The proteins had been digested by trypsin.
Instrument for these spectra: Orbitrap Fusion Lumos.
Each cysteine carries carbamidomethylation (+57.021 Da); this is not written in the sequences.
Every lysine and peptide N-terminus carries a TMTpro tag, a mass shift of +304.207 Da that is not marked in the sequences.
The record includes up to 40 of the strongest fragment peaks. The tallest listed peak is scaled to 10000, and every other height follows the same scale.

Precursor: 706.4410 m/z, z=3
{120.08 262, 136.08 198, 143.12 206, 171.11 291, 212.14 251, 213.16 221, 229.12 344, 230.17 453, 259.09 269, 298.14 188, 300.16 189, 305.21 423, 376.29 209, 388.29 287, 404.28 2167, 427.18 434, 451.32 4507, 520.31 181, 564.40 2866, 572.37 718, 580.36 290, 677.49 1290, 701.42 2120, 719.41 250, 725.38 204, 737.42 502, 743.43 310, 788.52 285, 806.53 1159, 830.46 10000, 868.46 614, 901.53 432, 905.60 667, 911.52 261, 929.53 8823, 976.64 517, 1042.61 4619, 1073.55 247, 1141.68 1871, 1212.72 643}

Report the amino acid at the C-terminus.
It is lysine (K).

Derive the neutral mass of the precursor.
2116.301 Da, from (m/z − 1.00728) × 3.

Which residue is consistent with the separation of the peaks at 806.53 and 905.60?
The spacing comes out at 99.07. That corresponds to valine (V), residue mass 99.07.

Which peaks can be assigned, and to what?
451.32: y1
564.40: y2
677.49: y3
806.53: y4
905.60: y5
976.64: y6
404.28: b1
572.37: b3
701.42: b4
830.46: b5
929.53: b6
1042.61: b7
1141.68: b8
1212.72: b9
788.52: y4-18
911.52: b6-18
376.29: a1
901.53: a6
143.12: int. VA-28
171.11: int. VA
213.16: int. VL
229.12: int. EV
259.09: int. EE
298.14: int. PAE
300.16: int. AVE
427.18: int. PAEE
305.21: whole tag

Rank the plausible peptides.
VPAEEVLVAVELLK, 99%